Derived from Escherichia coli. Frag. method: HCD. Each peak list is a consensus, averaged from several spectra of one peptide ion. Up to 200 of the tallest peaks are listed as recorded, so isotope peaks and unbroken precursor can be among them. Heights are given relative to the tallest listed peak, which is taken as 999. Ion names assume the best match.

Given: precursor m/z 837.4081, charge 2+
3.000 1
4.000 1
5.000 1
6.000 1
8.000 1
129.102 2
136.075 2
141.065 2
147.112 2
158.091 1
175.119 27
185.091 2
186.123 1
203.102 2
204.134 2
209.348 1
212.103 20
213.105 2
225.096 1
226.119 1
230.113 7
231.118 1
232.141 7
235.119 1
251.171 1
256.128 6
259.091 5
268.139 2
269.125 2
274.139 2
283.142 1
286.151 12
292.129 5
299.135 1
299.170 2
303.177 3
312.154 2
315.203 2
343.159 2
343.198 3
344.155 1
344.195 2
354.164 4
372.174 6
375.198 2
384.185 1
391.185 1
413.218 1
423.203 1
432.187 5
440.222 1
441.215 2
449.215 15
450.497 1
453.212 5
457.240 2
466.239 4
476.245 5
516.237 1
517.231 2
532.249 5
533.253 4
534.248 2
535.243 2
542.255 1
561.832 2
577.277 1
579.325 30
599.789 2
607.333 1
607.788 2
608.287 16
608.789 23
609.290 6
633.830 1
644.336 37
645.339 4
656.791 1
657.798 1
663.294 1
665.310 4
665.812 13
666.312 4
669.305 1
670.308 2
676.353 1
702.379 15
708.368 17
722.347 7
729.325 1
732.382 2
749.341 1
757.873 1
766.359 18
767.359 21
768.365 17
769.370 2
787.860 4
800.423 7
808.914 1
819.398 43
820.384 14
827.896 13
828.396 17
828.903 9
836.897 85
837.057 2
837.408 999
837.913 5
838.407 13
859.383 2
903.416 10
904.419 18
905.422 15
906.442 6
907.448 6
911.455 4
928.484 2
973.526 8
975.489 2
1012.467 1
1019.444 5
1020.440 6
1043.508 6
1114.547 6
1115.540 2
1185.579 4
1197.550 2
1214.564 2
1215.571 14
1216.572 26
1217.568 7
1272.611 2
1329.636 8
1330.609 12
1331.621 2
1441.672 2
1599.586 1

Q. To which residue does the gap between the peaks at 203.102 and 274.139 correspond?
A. Peak-to-peak difference 71.037; matches alanine (A), residue mass 71.037.

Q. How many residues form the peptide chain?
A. Residues: 19.

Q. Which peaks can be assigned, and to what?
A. 147.112 y1 | 204.134 y2 | 476.245 y5 | 644.336 y7 | 800.423 y9 | 928.484 y10 | 1043.508 y11 | 1114.547 y12 | 1185.579 y13 | 1272.611 y14 | 1329.636 y15 | 203.102 b2 | 274.139 b3 | 129.102 y1-H2O | 186.123 y2-H2O | 911.455 y10-NH3 | 185.091 b2-H2O | 256.128 b3-H2O | 384.185 b5-H2O | 542.255 b7-H2O | 1012.467 b12-H2O | 828.396 precursor-H2O^2 | 837.408 precursor^2 | 645.339 y7 iso1 | 828.903 precursor-H2O^2 iso1 | 837.913 precursor^2 iso1 | 1115.540 y12 iso1

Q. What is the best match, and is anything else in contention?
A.
#1 TTAAGSAADQGVPASGQGK (prob. 0.99)

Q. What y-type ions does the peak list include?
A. y1, y2, y5, y7, y9, y10, y11, y12, y13, y14 and y15.

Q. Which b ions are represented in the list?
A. b2 and b3.

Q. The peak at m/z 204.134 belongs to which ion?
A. m/z 204.134: y2, the last 2 residues (GK), charge 1+.

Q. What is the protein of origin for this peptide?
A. Membrane protein insertase YidC (yidC, P25714), residues 41 to 59.